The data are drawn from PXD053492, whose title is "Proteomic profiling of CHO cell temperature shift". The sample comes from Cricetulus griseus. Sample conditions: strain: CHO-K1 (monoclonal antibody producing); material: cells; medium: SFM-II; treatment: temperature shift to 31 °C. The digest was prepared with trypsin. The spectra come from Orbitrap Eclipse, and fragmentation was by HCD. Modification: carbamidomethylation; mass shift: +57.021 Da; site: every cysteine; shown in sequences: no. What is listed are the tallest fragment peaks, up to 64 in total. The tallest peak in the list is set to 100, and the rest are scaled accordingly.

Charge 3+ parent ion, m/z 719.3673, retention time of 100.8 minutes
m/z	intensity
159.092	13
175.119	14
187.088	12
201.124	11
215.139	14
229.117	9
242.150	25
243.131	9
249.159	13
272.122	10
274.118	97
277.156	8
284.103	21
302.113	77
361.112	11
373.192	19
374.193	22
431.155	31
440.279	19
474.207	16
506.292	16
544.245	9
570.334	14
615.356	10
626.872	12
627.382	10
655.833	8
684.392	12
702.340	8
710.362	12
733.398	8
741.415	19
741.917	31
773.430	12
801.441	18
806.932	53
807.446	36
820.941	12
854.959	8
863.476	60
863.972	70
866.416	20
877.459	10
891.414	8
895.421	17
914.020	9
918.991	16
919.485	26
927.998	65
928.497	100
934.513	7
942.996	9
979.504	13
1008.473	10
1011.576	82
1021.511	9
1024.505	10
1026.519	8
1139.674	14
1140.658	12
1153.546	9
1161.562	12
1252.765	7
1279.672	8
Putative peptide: DWELMNDIKPIWQRPSK [firm]
Modifications: none
Precursor error: -3.9 ppm
Taxon: Cricetulus griseus
Specificity: one end was not made by the enzyme
Fragment matches:
159.092	13	W immonium
175.119	14	none
187.088	12	none
201.124	11	internal-DI-CO
215.139	14	none
229.117	9	internal-DI
242.150	25	none
243.131	9	none
249.159	13	none
272.122	10	none
274.118	97	a2+
277.156	8	none
284.103	21	b2-H2O+
302.113	77	b2+
361.112	11	none
373.192	19	none
374.193	22	none
431.155	31	b3+
440.279	19	none
474.207	16	none
506.292	16	y8++
544.245	9	b4+
570.334	14	y9++
615.356	10	y5+
626.872	12	y10++
627.382	10	none
655.833	8	none
684.392	12	y11++
702.340	8	none
710.362	12	none
733.398	8	none
741.415	19	y12++
741.917	31	y12++ isotope
773.430	12	none
801.441	18	y6+
806.932	53	y13++
807.446	36	none
820.941	12	none
854.959	8	y14-NH3++
863.476	60	y14++
863.972	70	y14++ isotope
866.416	20	none
877.459	10	none
891.414	8	none
895.421	17	none
914.020	9	none
918.991	16	y15-H2O++
919.485	26	y15-NH3++
927.998	65	y15++
928.497	100	y15++ isotope
934.513	7	none
942.996	9	none
979.504	13	none
1008.473	10	none
1011.576	82	y8+
1021.511	9	none
1024.505	10	none
1026.519	8	none
1139.674	14	y9+
1140.658	12	none
1153.546	9	none
1161.562	12	none
1252.765	7	y10+
1279.672	8	none